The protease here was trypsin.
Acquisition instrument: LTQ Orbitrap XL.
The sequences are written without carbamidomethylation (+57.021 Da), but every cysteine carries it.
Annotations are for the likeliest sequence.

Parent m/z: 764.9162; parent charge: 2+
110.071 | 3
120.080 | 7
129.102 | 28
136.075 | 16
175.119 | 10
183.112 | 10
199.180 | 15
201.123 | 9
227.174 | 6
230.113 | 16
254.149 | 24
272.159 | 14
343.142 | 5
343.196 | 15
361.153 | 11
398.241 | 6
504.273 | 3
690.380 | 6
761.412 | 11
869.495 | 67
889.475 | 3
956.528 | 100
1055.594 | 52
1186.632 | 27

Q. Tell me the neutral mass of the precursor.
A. 1527.818 Da, the result of (m/z minus 1.00728) times 2.

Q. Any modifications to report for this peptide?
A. The answer is no.

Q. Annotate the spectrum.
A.
| m/z | ion |
|---|---|
| 175.119 | y1 |
| 183.112 | b2-H2O |
| 201.123 | b2 |
| 230.113 | SAA internal |
| 254.149 | b3-H2O |
| 272.159 | b3 |
| 343.196 | b4 |
| 361.153 | SAAM internal |
| 869.495 | y7 |
| 956.528 | y8 |
| 1055.594 | y9 |
| 1186.632 | y10 |

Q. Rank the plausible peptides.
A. LSAAMVSPVWLQAR
Assignment confidence: 99%
Also possible: n/a

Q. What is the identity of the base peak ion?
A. At m/z 956.528 the ion is y8, which denotes the last 8 residues (SPVWLQAR), charge 1+.

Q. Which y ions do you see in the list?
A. y1, y7, y8, y9 and y10.

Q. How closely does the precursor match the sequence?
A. Theory gives m/z 764.9189; the error is then -3.5 ppm.

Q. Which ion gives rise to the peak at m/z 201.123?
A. What appears at m/z 201.123 is b2, namely the first 2 residues (LS), charge 1+.